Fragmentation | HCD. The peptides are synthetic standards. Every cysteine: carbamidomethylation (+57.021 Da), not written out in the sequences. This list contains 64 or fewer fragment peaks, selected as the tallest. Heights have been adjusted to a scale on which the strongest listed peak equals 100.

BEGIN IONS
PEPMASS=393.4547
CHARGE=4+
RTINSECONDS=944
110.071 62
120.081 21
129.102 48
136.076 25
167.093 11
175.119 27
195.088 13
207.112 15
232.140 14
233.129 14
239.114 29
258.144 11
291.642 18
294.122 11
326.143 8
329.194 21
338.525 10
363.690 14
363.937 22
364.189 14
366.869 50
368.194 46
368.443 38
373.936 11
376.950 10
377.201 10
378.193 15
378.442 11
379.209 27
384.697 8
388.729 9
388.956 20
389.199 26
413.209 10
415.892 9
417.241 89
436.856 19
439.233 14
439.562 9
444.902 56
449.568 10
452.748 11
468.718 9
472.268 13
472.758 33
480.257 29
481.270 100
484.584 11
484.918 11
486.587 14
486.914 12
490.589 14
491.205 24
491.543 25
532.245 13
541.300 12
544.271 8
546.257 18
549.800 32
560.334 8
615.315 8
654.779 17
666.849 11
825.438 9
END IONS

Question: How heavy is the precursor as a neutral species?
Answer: 1569.790 Da = 4 × (m/z − 1.00728).

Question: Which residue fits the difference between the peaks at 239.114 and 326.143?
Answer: A residue mass of 87.032, that of serine (S), matches the observed gap of 87.029.

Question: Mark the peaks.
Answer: imm H at 110.07 | imm F at 120.08 | y1 at 175.12 | b2 at 239.11 | b3 at 326.14 | y9+++ at 366.87 | y12++++ at 368.19 | y12++++ iso1 at 368.44 | y6++ at 388.73 | prec-H2O++++ at 388.96 | prec-NH3++++ at 389.20 | y10+++ at 415.89 | y7++ at 417.24 | y11+++ at 444.90 | y8-NH3++ at 472.76 | y8++ at 481.27 | y12+++ at 490.59 | y9++ at 549.80 | y4-NH3 at 560.33 | y11++ at 666.85

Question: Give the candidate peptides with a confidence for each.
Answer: THSFHQGQAFVRR, 99%